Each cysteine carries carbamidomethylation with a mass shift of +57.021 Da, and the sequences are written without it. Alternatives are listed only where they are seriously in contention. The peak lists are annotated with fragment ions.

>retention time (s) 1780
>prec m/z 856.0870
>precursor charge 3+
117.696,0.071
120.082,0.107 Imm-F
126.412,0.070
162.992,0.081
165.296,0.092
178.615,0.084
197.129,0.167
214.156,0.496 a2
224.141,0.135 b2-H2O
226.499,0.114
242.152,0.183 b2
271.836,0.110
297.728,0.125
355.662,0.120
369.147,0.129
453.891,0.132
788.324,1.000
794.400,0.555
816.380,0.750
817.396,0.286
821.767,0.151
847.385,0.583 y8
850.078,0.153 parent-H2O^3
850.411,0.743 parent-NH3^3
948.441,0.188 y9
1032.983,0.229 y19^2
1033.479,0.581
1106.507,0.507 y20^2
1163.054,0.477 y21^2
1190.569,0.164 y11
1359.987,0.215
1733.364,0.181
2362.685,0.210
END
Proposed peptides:
#1 QLIFTTEDNGKENKTPSSDAQDK (90%)
Molecular formula: C107H172N30O43
Error: +7.7 ppm
Bonds covered: 6 of 22
Taxon: Homo sapiens
Order not shown by the fragments: Q1-L2, T5-E12, N13-K14, P16-K23

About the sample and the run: Material from Homo sapiens was analysed. The enzyme used for digestion was trypsin. The data were collected using HCD fragmentation.